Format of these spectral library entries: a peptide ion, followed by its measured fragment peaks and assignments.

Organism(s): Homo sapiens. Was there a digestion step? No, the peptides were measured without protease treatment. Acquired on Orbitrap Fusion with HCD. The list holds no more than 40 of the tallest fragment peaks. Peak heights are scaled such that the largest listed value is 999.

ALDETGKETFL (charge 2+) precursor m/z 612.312
86.096 ... 396 "immonium L/I",
101.071 ... 65,
120.081 ... 283 "immonium F",
129.102 ... 358,
132.102 ... 130 "y1",
157.134 ... 450 "a2",
173.128 ... 560,
185.129 ... 216 "b2",
186.124 ... 72 "GK internal",
201.124 ... 210,
217.082 ... 52 "DE-28 internal",
245.077 ... 74 "DE internal",
279.171 ... 141 "y2",
300.156 ... 123 "b3",
357.068 ... 53,
416.251 ... 86,
429.198 ... 59 "b4",
473.754 ... 59,
530.247 ... 57 "b5",
532.767 ... 78,
537.759 ... 132 "b10-18^2+",
546.765 ... 130 "b10^2+",
603.308 ... 131 "prec-18^2+",
634.340 ... 52,
673.353 ... 51,
694.378 ... 162 "y6",
748.385 ... 138,
748.719 ... 999,
749.053 ... 985,
749.388 ... 552,
795.426 ... 163 "y7",
844.405 ... 55 "b8",
851.440 ... 57,
908.399 ... 53,
924.468 ... 80 "y8",
927.442 ... 80 "b9-18",
945.453 ... 227 "b9",
992.501 ... 57,
1039.494 ... 307 "y9",
1092.520 ... 160 "b10"
Confidence: high